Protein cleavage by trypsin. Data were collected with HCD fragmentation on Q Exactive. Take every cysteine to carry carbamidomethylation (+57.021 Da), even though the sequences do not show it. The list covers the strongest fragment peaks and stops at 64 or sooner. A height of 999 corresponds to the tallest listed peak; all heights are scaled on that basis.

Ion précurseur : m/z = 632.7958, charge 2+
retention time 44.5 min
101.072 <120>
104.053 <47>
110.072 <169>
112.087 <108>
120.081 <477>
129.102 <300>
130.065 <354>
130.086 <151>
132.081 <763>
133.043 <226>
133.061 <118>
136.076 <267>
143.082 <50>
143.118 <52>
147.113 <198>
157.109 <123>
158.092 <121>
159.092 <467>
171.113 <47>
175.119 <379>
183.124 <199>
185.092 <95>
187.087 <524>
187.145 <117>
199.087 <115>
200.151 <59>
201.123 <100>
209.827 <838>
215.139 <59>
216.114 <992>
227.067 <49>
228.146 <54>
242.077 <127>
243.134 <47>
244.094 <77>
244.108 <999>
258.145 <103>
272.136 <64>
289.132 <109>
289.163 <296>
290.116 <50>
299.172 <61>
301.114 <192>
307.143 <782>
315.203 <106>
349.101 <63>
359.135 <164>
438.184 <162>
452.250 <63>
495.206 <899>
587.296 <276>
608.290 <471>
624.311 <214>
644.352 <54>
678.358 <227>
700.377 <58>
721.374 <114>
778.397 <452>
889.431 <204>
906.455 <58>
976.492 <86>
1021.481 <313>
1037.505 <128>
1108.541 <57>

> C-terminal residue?
The residue is lysine (K).

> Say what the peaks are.
- 147.113: y1+ +K
- 307.143: y2+ +C
- 438.184: y3+ +M
- 495.206: y4+ +G
- 608.290: y5+ +I
- 721.374: y6+ +L
- 778.397: y7+ +G
- 906.455: y8+ +Q
- 1021.481: y9+ +D
- 244.108: b2+ +GW
- 359.135: b3+ +D
- 129.102: y1-H2O+
- 130.086: y1-NH3+
- 289.132: y2-H2O+
- 290.116: y2-NH3+
- 889.431: y8-NH3+
- 216.114: a2+
- 143.118: GL-CO internal
- 171.113: GL internal
- 244.094: DQ internal
- 299.172: QGL internal
- 301.114: DQG internal
- 349.101: GMC internal
- 101.072: imm(Q)
- 104.053: imm(M)
- 133.043: imm(C(cam))
- 159.092: imm(W)

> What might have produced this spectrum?
1. GWDQGLIGMCK (confident)